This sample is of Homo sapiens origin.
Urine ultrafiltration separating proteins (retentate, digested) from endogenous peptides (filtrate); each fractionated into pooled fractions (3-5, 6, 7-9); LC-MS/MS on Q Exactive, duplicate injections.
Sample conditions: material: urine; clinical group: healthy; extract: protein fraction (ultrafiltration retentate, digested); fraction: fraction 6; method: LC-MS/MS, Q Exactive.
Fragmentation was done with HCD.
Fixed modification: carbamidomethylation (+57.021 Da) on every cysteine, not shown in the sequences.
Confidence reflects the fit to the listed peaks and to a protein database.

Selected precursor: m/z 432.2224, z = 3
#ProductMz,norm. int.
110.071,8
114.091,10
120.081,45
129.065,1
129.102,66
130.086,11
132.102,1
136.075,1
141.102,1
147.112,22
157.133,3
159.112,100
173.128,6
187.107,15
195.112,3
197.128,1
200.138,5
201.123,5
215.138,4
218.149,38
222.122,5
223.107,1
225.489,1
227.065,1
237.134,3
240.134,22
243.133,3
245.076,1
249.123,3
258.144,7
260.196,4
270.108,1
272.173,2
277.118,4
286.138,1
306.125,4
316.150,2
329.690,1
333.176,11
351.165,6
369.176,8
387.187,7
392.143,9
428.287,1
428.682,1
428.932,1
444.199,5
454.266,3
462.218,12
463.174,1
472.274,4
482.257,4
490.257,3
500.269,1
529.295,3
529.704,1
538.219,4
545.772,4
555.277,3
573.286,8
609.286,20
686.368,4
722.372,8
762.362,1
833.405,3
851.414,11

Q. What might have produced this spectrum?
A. SVEKEIFEDAK [99%]

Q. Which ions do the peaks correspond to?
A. 147.112: y1, 218.149: y2, 333.176: y3, 462.218: y4, 609.286: y5, 722.372: y6, 851.414: y7, 490.257: y8++, 187.107: b2, 316.150: b3, 573.286: b5, 686.368: b6, 129.102: y1-H2O, 130.086: y1-NH3, 200.138: y2-H2O, 201.123: y2-NH3, 833.405: y7-H2O, 545.772: y9-H2O++, 555.277: b5-H2O, 159.112: a2, 215.138: EI-CO internal, 227.065: ED-H2O internal, 240.134: EK-H2O internal, 243.133: EI internal, 245.076: ED internal, 249.123: FE-CO internal, 258.144: EK internal, 277.118: FE internal, 369.176: EKE-H2O internal, 387.187: EKE internal, 392.143: FED internal, 500.269: EKEI internal, 120.081: imm(F)

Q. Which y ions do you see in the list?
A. y1, y2, y3, y4, y5, y6, y7 and y8.